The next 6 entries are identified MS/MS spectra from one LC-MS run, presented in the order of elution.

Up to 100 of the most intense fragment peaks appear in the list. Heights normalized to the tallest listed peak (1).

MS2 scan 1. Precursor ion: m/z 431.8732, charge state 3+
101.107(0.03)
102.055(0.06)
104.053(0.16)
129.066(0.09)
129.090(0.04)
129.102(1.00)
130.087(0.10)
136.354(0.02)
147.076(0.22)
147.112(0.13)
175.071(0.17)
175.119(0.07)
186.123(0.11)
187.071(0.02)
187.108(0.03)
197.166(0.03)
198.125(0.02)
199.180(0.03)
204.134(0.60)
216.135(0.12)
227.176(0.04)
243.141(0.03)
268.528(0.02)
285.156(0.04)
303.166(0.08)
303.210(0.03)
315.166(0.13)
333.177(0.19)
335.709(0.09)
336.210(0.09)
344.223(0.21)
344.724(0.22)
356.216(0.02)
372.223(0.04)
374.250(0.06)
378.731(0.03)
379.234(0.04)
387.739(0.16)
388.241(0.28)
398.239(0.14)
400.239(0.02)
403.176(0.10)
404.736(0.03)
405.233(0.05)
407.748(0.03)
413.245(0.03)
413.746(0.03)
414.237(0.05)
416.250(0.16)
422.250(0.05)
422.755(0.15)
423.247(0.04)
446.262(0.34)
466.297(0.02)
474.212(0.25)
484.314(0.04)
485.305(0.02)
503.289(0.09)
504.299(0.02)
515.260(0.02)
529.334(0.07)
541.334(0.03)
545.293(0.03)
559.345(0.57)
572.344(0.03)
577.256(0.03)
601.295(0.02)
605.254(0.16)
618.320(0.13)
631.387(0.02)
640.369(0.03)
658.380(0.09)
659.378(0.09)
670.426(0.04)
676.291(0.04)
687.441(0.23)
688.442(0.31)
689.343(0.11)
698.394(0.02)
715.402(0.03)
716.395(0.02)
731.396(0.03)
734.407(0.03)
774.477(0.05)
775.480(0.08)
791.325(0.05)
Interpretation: RMDAMADEAKR 90%
Mass error: +0.9 ppm; Bonds covered: 7 of 10; Protein's organism: Akkermansia muciniphila; Measured neutral mass: 1292.598 Da
Peak identities: 175.119 -> y1 | 374.250 -> y3 | 503.289 -> y4 | 618.320 -> y5 | 403.176 -> b3 | 474.212 -> b4 | 605.254 -> b5 | 676.291 -> b6 | 791.325 -> b7 | 601.295 -> y5-NH3 | 577.256 -> a5 | 101.107 -> immonium K | 102.055 -> immonium E | 104.053 -> immonium M
Probable second peptide in the scan: SSKLLEGK, charge 2, m/z 431.26; its peaks: 147.112 -> y1 | 175.071 -> b2 | 204.134 -> y2 | 303.166 -> b3 | 333.177 -> y3 | 416.250 -> b4 | 446.262 -> y4 | 529.334 -> b5 | 559.345 -> y5 | 658.380 -> b6 | 687.441 -> y6 | 715.402 -> b7 | 774.477 -> y7

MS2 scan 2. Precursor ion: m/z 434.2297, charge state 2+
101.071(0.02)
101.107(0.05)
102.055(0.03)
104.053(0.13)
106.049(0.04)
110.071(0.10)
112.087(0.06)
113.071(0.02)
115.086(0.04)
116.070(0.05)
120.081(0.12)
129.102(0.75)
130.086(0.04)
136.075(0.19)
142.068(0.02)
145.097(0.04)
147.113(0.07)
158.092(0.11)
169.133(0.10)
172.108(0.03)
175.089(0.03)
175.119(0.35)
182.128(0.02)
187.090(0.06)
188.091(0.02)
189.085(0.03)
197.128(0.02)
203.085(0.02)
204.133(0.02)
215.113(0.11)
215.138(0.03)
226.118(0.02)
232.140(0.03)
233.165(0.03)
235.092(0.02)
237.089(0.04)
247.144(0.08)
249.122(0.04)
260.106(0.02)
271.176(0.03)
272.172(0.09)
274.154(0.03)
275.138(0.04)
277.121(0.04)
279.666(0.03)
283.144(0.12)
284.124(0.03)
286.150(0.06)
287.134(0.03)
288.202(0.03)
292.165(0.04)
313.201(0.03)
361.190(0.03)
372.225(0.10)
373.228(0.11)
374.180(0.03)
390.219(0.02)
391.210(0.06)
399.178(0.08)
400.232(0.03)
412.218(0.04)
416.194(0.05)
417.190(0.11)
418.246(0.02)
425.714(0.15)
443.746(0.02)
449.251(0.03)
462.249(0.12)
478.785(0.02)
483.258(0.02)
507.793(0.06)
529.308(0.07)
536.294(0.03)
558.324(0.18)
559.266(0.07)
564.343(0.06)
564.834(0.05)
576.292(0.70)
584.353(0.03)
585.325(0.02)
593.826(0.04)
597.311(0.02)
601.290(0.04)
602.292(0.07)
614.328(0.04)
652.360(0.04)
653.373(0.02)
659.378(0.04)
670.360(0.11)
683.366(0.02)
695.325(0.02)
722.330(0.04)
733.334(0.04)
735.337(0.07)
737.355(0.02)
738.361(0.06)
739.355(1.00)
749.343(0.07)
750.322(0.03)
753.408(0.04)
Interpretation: KYNACIR 99%
Mass error: +1.8 ppm; Bonds covered: 6 of 6; Protein's organism: Akkermansia muciniphila; Measured neutral mass: 866.445 Da
Peak identities: 175.119 -> y1 | 288.202 -> y2 | 391.210 -> y3 | 462.249 -> y4 | 576.292 -> y5 | 739.355 -> y6 | 292.165 -> b2 | 158.092 -> y1-NH3 | 271.176 -> y2-NH3 | 559.266 -> y5-NH3 | 722.330 -> y6-NH3 | 274.154 -> b2-H2O | 275.138 -> b2-NH3 | 101.107 -> a1 | 425.714 -> parent-NH3²⁺ | 112.087 -> immonium R-NH3 | 136.075 -> immonium Y

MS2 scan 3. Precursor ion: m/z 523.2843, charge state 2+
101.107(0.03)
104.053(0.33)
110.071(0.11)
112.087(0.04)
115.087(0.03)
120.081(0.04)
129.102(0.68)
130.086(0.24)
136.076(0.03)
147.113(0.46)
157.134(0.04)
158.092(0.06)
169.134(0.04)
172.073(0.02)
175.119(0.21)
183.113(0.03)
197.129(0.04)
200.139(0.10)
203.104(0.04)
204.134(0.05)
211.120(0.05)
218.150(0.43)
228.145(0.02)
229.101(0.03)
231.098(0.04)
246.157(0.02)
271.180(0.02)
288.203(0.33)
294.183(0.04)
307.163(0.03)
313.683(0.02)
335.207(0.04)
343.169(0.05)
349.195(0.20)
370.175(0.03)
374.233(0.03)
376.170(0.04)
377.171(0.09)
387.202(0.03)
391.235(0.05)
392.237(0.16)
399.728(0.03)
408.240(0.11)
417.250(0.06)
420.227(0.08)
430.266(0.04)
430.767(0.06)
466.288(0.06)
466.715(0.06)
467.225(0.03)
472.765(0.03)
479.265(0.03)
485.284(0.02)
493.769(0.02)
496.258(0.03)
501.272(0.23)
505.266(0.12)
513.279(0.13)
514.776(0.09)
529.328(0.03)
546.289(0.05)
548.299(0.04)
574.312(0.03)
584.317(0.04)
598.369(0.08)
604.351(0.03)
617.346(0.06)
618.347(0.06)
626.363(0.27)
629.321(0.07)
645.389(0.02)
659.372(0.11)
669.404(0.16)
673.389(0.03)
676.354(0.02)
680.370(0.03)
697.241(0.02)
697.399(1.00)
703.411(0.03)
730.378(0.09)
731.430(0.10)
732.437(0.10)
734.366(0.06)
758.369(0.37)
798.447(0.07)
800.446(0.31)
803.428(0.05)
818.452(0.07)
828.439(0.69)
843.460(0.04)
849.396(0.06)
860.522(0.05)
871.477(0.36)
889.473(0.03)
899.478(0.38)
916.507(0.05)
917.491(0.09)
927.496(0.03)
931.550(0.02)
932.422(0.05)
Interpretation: TERLEELR 99%
Mass error: -2.2 ppm; Bonds covered: 7 of 7; Protein's organism: Akkermansia muciniphila; Measured neutral mass: 1044.554 Da
Peak identities: 175.119 -> y1 | 288.203 -> y2 | 417.250 -> y3 | 546.289 -> y4 | 659.372 -> y5 | 408.240 -> y6²⁺ | 472.765 -> y7²⁺ | 231.098 -> b2 | 387.202 -> b3 | 629.321 -> b5 | 758.369 -> b6 | 158.092 -> y1-NH3 | 271.180 -> y2-NH3 | 798.447 -> y6-NH3 | 399.728 -> y6-NH3²⁺ | 927.496 -> y7-NH3 | 370.175 -> b3-NH3 | 203.104 -> a2 | 730.378 -> a6 | 514.776 -> parent-NH3²⁺ | 112.087 -> immonium R-NH3
Probable second peptide in the scan: ARDVALAMAK, charge 2, m/z 523.30; its peaks: 147.113 -> y1 | 218.150 -> y2 | 228.145 -> b2 | 420.227 -> y4 | 513.279 -> b5 | 604.351 -> y6 | 626.363 -> b6 | 697.399 -> b7 | 828.439 -> b8 | 899.478 -> b9

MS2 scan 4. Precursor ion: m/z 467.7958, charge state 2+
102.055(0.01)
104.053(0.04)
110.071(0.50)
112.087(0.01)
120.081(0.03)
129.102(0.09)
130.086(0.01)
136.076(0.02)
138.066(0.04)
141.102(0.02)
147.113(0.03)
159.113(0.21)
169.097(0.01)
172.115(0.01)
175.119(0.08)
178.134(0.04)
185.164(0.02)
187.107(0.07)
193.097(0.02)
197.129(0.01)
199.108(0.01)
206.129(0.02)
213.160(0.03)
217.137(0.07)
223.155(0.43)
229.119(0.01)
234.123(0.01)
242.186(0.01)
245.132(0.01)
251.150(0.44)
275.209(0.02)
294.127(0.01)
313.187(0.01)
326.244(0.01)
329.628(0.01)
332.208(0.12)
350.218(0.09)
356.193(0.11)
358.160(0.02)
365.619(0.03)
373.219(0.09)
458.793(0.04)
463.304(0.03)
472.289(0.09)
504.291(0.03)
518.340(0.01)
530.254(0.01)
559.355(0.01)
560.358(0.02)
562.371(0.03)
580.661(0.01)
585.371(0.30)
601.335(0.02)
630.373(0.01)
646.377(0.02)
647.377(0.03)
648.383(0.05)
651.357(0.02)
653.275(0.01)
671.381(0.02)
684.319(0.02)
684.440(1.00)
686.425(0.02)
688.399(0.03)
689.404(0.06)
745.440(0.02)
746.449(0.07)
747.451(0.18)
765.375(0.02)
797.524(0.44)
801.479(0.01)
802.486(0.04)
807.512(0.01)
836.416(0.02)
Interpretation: HLVLVPTR 99%
Mass error: +1.1 ppm; Bonds covered: 6 of 7; Protein's organism: Akkermansia muciniphila; Measured neutral mass: 933.577 Da
Peak identities: 175.119 -> y1 | 373.219 -> y3 | 472.289 -> y4 | 585.371 -> y5 | 684.440 -> y6 | 797.524 -> y7 | 251.150 -> b2 | 350.218 -> b3 | 463.304 -> b4 | 562.371 -> b5 | 356.193 -> y3-NH3 | 332.208 -> b3-H2O | 223.155 -> a2 | 458.793 -> parent-H2O²⁺ | 185.164 -> internal LV-CO | 197.129 -> internal VP | 199.108 -> internal PT | 213.160 -> internal LV | 326.244 -> internal LVL | 110.071 -> immonium H | 112.087 -> immonium R-NH3

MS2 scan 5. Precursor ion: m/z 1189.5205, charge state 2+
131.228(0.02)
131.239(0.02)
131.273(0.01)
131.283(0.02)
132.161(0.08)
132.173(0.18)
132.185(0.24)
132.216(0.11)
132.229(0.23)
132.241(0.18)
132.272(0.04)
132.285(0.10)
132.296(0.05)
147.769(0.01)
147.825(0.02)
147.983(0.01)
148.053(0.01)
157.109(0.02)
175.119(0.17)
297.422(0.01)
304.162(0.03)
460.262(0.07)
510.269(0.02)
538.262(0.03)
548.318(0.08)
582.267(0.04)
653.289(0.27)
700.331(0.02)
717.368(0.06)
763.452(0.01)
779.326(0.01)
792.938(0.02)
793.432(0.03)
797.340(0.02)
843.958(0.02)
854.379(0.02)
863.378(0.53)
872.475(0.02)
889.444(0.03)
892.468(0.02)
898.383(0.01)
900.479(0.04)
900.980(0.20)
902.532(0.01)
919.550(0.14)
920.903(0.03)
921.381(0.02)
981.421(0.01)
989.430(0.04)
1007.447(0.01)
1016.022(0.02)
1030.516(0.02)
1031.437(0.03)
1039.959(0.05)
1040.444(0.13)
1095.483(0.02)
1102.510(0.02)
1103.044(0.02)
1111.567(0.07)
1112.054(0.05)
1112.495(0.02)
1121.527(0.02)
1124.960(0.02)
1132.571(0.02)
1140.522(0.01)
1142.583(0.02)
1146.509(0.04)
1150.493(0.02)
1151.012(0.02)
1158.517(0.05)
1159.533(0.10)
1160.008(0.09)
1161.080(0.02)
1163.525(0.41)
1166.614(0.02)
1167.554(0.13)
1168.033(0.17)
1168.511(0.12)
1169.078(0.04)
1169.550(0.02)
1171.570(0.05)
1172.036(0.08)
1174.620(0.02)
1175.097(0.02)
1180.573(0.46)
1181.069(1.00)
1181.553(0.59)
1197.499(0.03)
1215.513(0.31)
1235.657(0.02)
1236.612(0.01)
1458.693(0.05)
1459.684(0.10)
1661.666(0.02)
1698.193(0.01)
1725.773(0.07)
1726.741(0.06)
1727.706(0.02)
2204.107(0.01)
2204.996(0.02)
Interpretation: IGETHDGSTTTDWMEQERER 99%
Mass error: +1.0 ppm; Bonds covered: 11 of 19; Protein's organism: Akkermansia muciniphila; Measured neutral mass: 2377.026 Da
Peak identities: 175.119 -> y1 | 304.162 -> y2 | 460.262 -> y3 | 717.368 -> y5 | 1163.525 -> y8 | 1725.773 -> y14 | 863.378 -> y14²⁺ | 920.903 -> y15²⁺ | 989.430 -> y16²⁺ | 1039.959 -> y17²⁺ | 538.262 -> b5 | 653.289 -> b6 | 797.340 -> b8 | 898.383 -> b9 | 1215.513 -> b12 | 1661.666 -> b15 | 157.109 -> y1-H2O | 700.331 -> y5-NH3 | 1146.509 -> y8-NH3 | 854.379 -> y14-H2O²⁺ | 1031.437 -> y17-NH3²⁺ | 779.326 -> b8-H2O | 981.421 -> b10-H2O | 1197.499 -> b12-H2O | 510.269 -> a5

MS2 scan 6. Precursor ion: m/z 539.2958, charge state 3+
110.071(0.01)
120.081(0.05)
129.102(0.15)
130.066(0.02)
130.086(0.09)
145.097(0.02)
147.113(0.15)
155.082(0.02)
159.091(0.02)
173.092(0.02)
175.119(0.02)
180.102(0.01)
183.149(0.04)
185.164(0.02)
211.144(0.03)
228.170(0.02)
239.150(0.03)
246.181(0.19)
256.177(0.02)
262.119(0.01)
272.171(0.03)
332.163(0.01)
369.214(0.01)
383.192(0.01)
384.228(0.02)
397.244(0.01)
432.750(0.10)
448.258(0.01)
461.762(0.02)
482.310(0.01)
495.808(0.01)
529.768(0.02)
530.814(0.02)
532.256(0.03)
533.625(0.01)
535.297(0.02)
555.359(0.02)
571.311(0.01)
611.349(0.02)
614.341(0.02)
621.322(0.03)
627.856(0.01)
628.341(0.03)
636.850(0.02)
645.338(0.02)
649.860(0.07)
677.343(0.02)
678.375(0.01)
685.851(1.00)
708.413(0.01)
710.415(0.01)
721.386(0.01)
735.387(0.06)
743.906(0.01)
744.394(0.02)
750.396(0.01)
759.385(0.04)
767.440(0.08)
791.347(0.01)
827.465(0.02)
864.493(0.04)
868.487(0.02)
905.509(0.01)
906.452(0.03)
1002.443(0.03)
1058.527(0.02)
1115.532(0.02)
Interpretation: VRLPNGREFWDVK 99%
Mass error: +1.6 ppm; Bonds covered: 7 of 12; Protein's organism: Akkermansia muciniphila; Measured neutral mass: 1614.866 Da
Peak identities: 147.113 -> y1 | 246.181 -> y2 | 256.177 -> b2 | 397.244 -> b7²⁺ | 461.762 -> b8²⁺ | 535.297 -> b9²⁺ | 628.341 -> b10²⁺ | 685.851 -> b11²⁺ | 735.387 -> b12²⁺ | 129.102 -> y1-H2O | 130.086 -> y1-NH3 | 228.170 -> y2-H2O | 750.396 -> y12-NH3²⁺ | 239.150 -> b2-NH3 | 120.081 -> b2-NH3²⁺ | 533.625 -> parent-NH3³⁺ | 183.149 -> internal LP-CO | 211.144 -> internal LP | 159.091 -> immonium W

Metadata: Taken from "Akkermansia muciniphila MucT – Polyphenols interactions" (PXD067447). Sample species: Akkermansia muciniphila ATCC BAA-835. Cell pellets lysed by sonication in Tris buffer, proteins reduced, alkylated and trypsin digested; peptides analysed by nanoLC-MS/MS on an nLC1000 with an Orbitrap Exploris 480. Sample conditions: strain: MucT (ATCC BAA-835); material: cells; medium: basal medium; treatment: vehicle control; time: 21 h. enzyme=trypsin. Instrument: Orbitrap Exploris 480, HCD.